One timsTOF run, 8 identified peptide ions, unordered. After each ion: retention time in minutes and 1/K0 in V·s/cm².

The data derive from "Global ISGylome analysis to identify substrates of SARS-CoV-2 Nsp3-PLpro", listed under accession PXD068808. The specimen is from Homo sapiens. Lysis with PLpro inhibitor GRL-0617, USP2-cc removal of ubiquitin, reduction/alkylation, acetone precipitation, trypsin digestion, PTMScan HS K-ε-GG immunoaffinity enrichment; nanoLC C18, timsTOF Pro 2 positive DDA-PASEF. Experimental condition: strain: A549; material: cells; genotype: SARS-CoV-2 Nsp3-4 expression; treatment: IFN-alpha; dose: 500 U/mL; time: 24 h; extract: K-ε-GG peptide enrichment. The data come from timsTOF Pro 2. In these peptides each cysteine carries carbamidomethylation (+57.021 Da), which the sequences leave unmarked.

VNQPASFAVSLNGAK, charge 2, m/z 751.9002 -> 1/K0 0.980, RT 33.7 min
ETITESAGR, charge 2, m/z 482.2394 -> 1/K0 0.776, RT 18.1 min
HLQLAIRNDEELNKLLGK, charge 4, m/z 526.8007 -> 1/K0 0.795, RT 36.4 min
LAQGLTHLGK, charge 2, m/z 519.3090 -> 1/K0 0.850, RT 24.2 min
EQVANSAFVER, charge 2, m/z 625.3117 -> 1/K0 0.878, RT 25.7 min
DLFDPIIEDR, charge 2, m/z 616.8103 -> 1/K0 0.866, RT 42.9 min
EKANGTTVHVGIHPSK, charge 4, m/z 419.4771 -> 1/K0 0.740, RT 18.5 min
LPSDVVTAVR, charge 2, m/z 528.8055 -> 1/K0 0.816, RT 30.2 min